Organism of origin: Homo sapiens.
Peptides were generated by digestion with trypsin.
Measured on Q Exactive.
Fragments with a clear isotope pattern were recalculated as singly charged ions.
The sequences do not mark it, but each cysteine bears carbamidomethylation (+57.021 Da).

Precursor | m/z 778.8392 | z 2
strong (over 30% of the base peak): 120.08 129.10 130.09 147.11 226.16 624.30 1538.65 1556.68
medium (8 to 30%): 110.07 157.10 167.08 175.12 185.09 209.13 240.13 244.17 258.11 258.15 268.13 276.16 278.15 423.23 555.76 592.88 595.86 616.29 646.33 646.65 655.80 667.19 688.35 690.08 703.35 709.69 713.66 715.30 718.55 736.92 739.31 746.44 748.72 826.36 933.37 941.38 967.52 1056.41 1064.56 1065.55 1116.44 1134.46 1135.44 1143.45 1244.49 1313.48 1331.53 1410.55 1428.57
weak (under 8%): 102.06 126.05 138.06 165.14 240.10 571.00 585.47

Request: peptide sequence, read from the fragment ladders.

For the precursor at m/z 778.8392 in charge state 2+, the neutral mass is 1555.664 Da.

y ions, from the C-terminus, starting at water plus a proton (19.018):
y1 147.11: +128.09 = K
y2 276.16: +129.05 = E
y3 423.23: +147.07 = F
y5 624.30: +201.07 = a gap (could be N + S, in either order)
y6 739.31: +115.01 = D
y7 826.36: +87.05 = S
y8 941.38: +115.02 = D
y9 1056.41: +115.03 = D
y10 1143.45: +87.04 = S
y11 1244.49: +101.04 = T
y12 1331.53: +87.04 = S
y13 1428.57: +97.04 = P
Interval from the last y ion to the full peptide (MH+): 128.10 = K

b ions, from the N-terminus, starting at a proton (1.007):
b2 226.16: +225.15 = a gap (could be K + P, in either order)
b ion 616.29: +390.13 = residues not identified by this step
b ion 933.37: +317.08 = residues not identified by this step
b ion 1134.46: +201.09 = a gap (could be N + S, in either order)
MH+ minus water minus the last b ion: 404.20 = residues not identified by this step

Putting the steps together: KPSTSDDSD<gap 201.09>FEK. This is not a full sequence.

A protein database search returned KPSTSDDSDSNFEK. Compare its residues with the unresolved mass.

SN weighs 201.075, for the gap of 201.09.
Calculated mass 1555.664 Da; observed 1555.664 Da.

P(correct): 99%
Explained peaks: {"102.06": "E immonium", "120.08": "F immonium", "129.10": "y1-H2O", "130.09": "y1-NH3", "147.11": "y1", "157.10": "int. PS-CO", "167.08": "int. PS-H2O", "185.09": "int. PS", "209.13": "b2-NH3", "226.16": "b2", "258.15": "y2-H2O", "276.16": "y2", "423.23": "y3", "616.29": "b6", "624.30": "y5", "739.31": "y6", "826.36": "y7", "933.37": "b9", "941.38": "y8", "1056.41": "y9", "1116.44": "b11-H2O", "1134.46": "b11", "1143.45": "y10", "1244.49": "y11", "1331.53": "y12", "1410.55": "b13", "1428.57": "y13", "1556.68": "parent"}